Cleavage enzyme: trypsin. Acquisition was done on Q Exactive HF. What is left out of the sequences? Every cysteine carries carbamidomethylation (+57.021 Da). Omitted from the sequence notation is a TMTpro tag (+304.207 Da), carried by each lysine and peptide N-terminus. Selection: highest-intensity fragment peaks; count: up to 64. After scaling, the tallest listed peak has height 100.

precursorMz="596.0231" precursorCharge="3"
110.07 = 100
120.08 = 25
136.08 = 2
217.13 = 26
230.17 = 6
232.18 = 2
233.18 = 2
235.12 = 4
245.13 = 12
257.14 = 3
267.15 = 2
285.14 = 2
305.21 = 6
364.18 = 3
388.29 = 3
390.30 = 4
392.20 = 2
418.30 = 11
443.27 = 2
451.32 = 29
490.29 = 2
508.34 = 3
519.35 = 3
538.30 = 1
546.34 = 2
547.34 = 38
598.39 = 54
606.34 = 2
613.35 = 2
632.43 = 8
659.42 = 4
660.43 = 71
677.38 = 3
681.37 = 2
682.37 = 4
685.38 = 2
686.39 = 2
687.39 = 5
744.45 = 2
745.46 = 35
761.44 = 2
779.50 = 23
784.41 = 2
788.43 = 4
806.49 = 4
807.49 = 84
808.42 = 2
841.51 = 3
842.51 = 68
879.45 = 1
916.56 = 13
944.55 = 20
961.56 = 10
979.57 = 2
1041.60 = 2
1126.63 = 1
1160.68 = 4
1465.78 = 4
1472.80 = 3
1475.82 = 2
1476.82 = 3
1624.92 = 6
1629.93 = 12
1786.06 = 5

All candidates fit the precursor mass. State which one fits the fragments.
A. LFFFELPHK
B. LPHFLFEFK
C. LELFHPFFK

LELFHPFFK (C). Looking at matched b and y ions, we get 2 for A, 3 for B and 13 for C.

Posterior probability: 0.99
Peak assignments: 110.07 immonium H | 120.08 immonium F | 217.13 internal PF-CO | 235.12 internal HP | 245.13 internal PF | 257.14 internal FH-CO | 285.14 internal FH | 305.21 cleaved tag | 390.30 a(1) | 392.20 internal PFF | 418.30 b(1) | 451.32 y(1) | 490.29 y(5)²⁺ | 519.35 a(2) | 547.34 b(2) | 598.39 y(2) | 632.43 a(3) | 660.43 b(3) | 745.46 y(3) | 779.50 a(4) | 807.49 b(4) | 842.51 y(4) | 916.56 a(5) | 944.55 b(5) | 979.57 y(5) | 1041.60 b(6) | 1126.63 y(6) | 1786.06 p